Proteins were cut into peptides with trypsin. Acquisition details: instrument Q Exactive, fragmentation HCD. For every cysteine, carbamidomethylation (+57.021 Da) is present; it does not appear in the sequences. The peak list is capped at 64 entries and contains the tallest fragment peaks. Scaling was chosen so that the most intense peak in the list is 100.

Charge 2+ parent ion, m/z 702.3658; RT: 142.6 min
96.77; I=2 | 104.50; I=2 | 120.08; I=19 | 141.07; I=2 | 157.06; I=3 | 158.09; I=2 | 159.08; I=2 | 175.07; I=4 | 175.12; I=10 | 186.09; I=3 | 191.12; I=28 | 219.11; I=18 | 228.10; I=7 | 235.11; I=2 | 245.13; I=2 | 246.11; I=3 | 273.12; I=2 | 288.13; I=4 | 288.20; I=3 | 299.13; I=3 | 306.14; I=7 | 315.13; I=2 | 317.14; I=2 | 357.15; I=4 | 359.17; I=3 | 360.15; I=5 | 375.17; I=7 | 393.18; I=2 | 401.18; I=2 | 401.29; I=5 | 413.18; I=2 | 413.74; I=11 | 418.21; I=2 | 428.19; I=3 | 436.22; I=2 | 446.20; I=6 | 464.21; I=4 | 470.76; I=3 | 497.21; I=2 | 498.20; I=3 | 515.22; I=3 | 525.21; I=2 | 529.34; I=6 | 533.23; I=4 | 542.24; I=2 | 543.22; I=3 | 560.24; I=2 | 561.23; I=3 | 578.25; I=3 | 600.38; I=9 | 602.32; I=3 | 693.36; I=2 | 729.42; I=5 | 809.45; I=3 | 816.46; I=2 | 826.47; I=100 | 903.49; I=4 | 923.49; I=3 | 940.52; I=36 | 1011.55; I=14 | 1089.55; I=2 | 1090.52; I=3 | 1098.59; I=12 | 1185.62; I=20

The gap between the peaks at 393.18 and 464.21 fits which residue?
The gap amounts to 71.03; the matching residue is alanine (A) at residue mass 71.04.

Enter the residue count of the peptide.
Length: 13 residues.

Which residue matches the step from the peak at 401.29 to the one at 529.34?
The step is 128.05; glutamine (Q) has residue mass 128.06 and matches it.

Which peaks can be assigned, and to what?
120.08 is immonium F; 141.07 is SA-H2O internal; 157.06 is SS-H2O internal; 158.09 is y1-NH3; 159.08 is SA internal; 175.07 is SS internal; 175.12 is y1; 186.09 is AN internal; 191.12 is a2; 219.11 is b2; 228.10 is SSA-H2O internal; 235.11 is FS internal; 246.11 is SSA internal; 273.12 is SAN internal; 288.13 is b3-H2O; 288.20 is y2; 306.14 is b3; 360.15 is SSAN internal; 375.17 is b4-H2O; 393.18 is b4; 401.29 is y3; 413.74 is y7++; 436.22 is a5; 446.20 is b5-H2O; 464.21 is b5; 470.76 is y8++; 529.34 is y4; 560.24 is b6-H2O; 561.23 is b6-NH3; 578.25 is b6; 600.38 is y5; 693.36 is precursor-H2O++; 729.42 is y6; 809.45 is y7-NH3; 826.47 is y7; 923.49 is y8-NH3; 940.52 is y8; 1011.55 is y9; 1098.59 is y10; 1185.62 is y11

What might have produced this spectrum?
AFSSANPEAQLIR (almost certain, 99%)

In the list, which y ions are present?
y1, y2, y3, y4, y5, y6, y7, y8, y9, y10 and y11.

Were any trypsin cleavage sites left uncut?
No.

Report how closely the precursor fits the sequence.
Theoretical m/z = 702.3675, thus error = -2.4 ppm.

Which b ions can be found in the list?
b2, b3, b4, b5 and b6.